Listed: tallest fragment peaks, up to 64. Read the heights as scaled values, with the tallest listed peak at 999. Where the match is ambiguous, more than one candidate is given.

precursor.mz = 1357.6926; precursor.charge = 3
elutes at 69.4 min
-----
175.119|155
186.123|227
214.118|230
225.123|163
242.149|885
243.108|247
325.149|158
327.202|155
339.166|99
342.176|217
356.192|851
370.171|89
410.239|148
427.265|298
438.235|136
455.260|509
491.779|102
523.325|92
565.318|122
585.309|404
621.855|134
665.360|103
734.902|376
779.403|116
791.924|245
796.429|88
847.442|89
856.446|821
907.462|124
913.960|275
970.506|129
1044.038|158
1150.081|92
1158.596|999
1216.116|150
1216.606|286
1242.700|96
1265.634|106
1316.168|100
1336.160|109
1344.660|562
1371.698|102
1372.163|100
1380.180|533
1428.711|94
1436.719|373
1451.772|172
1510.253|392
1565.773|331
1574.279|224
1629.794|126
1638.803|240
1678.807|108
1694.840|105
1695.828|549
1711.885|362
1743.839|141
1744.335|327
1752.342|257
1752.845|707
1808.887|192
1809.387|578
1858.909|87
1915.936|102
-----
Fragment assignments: 175.119 [y1]; 585.309 [y5]; 491.779 [y8^2]; 565.318 [y9^2]; 1242.700 [y10]; 621.855 [y10^2]; 734.902 [y12^2]; 791.924 [y13^2]; 1711.885 [y14]; 856.446 [y14^2]; 913.960 [y15^2]; 970.506 [y16^2]; 1044.038 [y17^2]; 1158.596 [y19^2]; 1216.116 [y20^2]; 1265.634 [y21^2]; 1316.168 [y22^2]; 1344.660 [y23^2]; 1380.180 [y24^2]; 1436.719 [y25^2]; 1510.253 [y26^2]; 1574.279 [y27^2]; 1752.342 [y30^2]; 1808.887 [y31^2]; 242.149 [b2]; 356.192 [b3]; 455.260 [b4]; 796.429 [b7]; 1451.772 [y12-NH3]; 1694.840 [y14-NH3]; 847.442 [y14-H2O^2]; 1150.081 [y19-NH3^2]; 1336.160 [y23-NH3^2]; 1565.773 [y27-NH3^2]; 1629.794 [y28-NH3^2]; 1743.839 [y30-NH3^2]; 225.123 [b2-NH3]; 339.166 [b3-NH3]; 438.235 [b4-NH3]; 665.360 [b6-NH3]; 779.403 [b7-NH3]; 907.462 [b8-NH3]; 427.265 [a4]; 186.123 [internal NV-CO]; 214.118 [internal NV]; 243.108 [internal QN]; 327.202 [internal NVL]; 342.176 [internal QNV]; 1744.335 [y30-NH3^2+i]; 1752.845 [y30^2+i]; 1809.387 [y31^2+i]
Peptide: LQNVLNNQQFLAGTVDTQFIDENPELFQLRPAQNR, probability 0.99
Mods: none; Explained intensity: 87%; Bond coverage: 25 of 34; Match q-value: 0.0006; Protein match: Pyruvate carboxylase, mitochondrial (PC, P11498); Location: 462-496; Taxon: Homo sapiens; Residues whose order the peaks leave open: L1-Q2, T17-Q18, P24-E25, Q28-R30, P31-N34

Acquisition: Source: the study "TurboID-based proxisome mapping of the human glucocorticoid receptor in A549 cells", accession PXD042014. The origin of the sample is Homo sapiens. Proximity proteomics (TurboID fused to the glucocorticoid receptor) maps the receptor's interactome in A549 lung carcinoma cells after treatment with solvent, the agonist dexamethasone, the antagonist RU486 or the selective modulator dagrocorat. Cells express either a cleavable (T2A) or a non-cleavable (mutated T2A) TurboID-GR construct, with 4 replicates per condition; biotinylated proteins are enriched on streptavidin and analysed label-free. Recorded for this sample: strain: A549; material: cells; extract: streptavidin pull-down of biotinylated proteins. The digest was prepared with trypsin. Setup: Q Exactive HF, HCD.